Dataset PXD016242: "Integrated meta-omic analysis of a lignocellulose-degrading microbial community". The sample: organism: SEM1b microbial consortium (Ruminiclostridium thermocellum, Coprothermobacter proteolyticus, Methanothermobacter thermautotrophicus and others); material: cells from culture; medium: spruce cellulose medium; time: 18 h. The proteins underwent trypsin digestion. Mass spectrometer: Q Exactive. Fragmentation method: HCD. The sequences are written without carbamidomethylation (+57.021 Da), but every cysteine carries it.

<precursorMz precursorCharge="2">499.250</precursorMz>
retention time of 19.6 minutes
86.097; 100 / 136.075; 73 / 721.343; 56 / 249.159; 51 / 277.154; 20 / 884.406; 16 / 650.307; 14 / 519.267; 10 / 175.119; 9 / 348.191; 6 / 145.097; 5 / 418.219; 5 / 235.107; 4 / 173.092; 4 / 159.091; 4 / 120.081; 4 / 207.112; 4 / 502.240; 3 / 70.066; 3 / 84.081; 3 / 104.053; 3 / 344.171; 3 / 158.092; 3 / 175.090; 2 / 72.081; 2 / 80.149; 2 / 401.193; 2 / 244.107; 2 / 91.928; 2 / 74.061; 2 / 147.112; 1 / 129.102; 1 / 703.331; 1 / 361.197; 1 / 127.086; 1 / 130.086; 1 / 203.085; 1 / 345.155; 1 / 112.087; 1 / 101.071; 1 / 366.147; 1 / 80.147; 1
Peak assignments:
175.119 y1
361.197 y2
418.219 y3
519.267 y4
650.307 y5
721.343 y6
884.406 y7
277.154 b2
348.191 b3
158.092 y1-NH3
344.171 y2-NH3
401.193 y3-NH3
502.240 y4-NH3
703.331 y6-H2O
249.159 a2
175.090 internal AM-CO
203.085 internal AM
207.112 internal YA-CO
235.107 internal YA
244.107 internal GW
345.155 internal TGW
366.147 internal YAM
74.061 imm T
86.097 imm L/I
104.053 imm M
112.087 imm R-NH3
136.075 imm Y
159.091 imm W
Proposed sequence: IYAMTGWR
Assignment confidence: 0.99
Modified residues: none
Calculated monoisotopic mass: 996.4851 Da
Bonds covered: 7 of 7
From protein: Aminotransferase (COPRO5265_1194, B5Y9Q5)
Protein's organism: Coprothermobacter proteolyticus
Neutral mass: 996.485 Da